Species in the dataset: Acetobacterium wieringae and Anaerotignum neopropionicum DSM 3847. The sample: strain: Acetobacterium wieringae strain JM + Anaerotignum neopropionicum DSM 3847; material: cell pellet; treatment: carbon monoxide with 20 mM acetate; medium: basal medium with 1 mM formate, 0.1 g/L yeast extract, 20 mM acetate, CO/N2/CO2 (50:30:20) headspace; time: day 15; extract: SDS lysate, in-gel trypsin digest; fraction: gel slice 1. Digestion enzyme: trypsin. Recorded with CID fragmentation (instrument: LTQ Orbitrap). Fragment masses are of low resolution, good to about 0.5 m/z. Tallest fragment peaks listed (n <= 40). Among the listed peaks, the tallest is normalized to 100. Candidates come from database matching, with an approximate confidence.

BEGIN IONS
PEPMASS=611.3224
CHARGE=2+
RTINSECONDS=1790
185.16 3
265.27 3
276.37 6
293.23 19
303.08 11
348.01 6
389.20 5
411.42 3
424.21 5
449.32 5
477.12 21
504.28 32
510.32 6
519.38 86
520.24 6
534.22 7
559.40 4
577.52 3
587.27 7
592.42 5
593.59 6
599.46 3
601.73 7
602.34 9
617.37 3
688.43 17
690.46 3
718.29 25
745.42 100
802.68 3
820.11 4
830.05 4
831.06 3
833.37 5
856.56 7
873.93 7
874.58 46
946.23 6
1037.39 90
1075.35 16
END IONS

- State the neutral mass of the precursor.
  First m/z − 1.00728, then × 2: 1220.630 Da.

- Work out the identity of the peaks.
  276.37 [y2 +EK]; 389.20 [y3 +L]; 504.28 [y4 +D]; 617.37 [y5 +I]; 688.43 [y6 +A]; 745.42 [y7 +G]; 874.58 [y8 +E]; 1037.39 [y9 +Y]; 519.38 [y9^2]; 185.16 [b2 +AL]; 348.01 [b3 +Y]; 477.12 [b4 +E]; 534.22 [b5 +G]; 718.29 [b7 +AI]; 833.37 [b8 +D]; 1075.35 [b10 +LE]; 856.56 [y8-H2O]; 587.27 [b6-H2O]; 449.32 [a4]; 602.34 [precursor-H2O^2]

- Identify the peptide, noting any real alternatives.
  ALYEGAIDLEK (confidence 99%)

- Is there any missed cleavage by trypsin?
  No missed sites.

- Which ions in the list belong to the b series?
  b2, b3, b4, b5, b7, b8 and b10.